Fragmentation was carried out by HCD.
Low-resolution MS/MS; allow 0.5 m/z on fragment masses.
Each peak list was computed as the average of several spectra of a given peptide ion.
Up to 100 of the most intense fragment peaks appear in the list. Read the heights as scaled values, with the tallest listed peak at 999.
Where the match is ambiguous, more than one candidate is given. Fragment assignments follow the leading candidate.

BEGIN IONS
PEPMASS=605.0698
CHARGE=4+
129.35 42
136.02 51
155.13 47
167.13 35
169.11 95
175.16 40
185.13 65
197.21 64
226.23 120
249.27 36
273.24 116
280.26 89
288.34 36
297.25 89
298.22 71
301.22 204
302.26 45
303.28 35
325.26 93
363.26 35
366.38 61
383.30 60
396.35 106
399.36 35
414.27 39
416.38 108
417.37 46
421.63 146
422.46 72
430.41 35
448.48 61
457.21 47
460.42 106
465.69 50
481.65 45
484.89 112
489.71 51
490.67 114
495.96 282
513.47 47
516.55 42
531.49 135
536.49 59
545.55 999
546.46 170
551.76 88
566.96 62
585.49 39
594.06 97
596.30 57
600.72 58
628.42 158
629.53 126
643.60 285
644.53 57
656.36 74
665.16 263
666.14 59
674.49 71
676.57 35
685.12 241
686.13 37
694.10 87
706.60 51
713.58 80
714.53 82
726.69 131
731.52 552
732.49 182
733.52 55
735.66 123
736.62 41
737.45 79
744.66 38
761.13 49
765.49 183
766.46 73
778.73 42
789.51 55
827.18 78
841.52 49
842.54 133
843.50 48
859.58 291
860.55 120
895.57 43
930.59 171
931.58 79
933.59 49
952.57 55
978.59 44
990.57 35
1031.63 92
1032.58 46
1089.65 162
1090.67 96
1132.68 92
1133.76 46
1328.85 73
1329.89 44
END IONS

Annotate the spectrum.
* 416.38 = y3 +LRK
* 674.49 = y5 +EE
* 731.52 = y6 +G
* 859.58 = y7 +Q
* 930.59 = y8 +A
* 1031.63 = y9 +T
* 1132.68 = y10 +T
* 1328.85 = y12 +PV
* 665.16 = y12²⁺
* 714.53 = y13²⁺ +V
* 778.73 = y15²⁺ +GA
* 827.18 = y16²⁺ +P
* 551.76 = y16³⁺
* 895.57 = y17²⁺ +H
* 301.22 = b2 +HY
* 414.27 = b3 +L
* 513.47 = b4 +V
* 628.42 = b5 +D
* 765.49 = b6 +H
* 383.30 = b6²⁺
* 460.42 = b8²⁺ +PG
* 990.57 = b9 +A
* 495.96 = b9²⁺
* 1089.65 = b10 +V
* 594.06 = b11²⁺ +P
* 643.60 = b12²⁺ +V
* 694.10 = b13²⁺ +T
* 744.66 = b14²⁺ +T
* 399.36 = y3-NH3
* 713.58 = y6-H2O
* 841.52 = y7-H2O
* 842.54 = y7-NH3
* 685.12 = b13-H2O²⁺
* 735.66 = b14-H2O²⁺
* 737.45 = a6
* 273.24 = a2 or y4²⁺
* 396.35 = b3-H2O or b11³⁺
* 545.55 = y4 or b10²⁺
* 732.49 = y6 isotope
* 766.46 = b6 isotope
* 843.50 = y7-NH3 isotope
* 860.55 = y7 isotope
* 931.58 = y8 isotope
* 1032.58 = y9 isotope
* 1090.67 = b10 isotope
* 1133.76 = y10 isotope
* 1329.89 = y12 isotope

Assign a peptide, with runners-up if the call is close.
HYLVDHPGAVPVTTAQGEELRK
Confidence: near certain
Alternative assignments: nothing close

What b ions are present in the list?
b2, b3, b4, b5, b6, b8, b9, b10, b11, b12, b13 and b14.

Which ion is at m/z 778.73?
Assignment for m/z 778.73: y15²⁺, i.e. the last 15 residues (GAVPVTTAQGEELRK), charge 2+.

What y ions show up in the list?
y3, y5, y6, y7, y8, y9, y10, y12, y13, y15, y16 and y17.